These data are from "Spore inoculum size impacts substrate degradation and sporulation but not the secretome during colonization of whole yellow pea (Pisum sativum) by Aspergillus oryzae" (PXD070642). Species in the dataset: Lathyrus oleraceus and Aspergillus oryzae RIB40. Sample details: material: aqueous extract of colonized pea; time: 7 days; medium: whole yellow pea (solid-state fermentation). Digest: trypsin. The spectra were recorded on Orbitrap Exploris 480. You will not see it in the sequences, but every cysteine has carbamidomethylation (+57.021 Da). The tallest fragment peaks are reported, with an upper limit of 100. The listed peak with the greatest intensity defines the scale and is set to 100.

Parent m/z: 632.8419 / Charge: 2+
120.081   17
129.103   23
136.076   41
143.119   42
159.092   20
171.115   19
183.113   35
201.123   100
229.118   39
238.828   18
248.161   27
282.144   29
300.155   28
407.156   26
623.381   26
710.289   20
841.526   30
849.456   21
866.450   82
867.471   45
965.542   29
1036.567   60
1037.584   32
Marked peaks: 248.161 -> y2; 623.381 -> y5; 866.450 -> y7; 965.542 -> y8; 1036.567 -> y9; 229.118 -> b2; 300.155 -> b3; 129.103 -> y1-H2O; 282.144 -> b3-H2O; 201.123 -> a2; 407.156 -> internal NEY; 136.076 -> imm(Y)
Peptide: EVAVNEYLVTK
Confidence in the match: 0.99
Other candidates: n/a
Modifications: none
Elemental formula: C57H93N13O19
Monoisotopic mass: 1263.6711 Da
Intensity explained: 63%
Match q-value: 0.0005
Species: Aspergillus oryzae
Neutral mass: 1263.669 Da
Residues whose order the peaks leave open: E1-V2, N5-E6, Y7-V9, T10-K11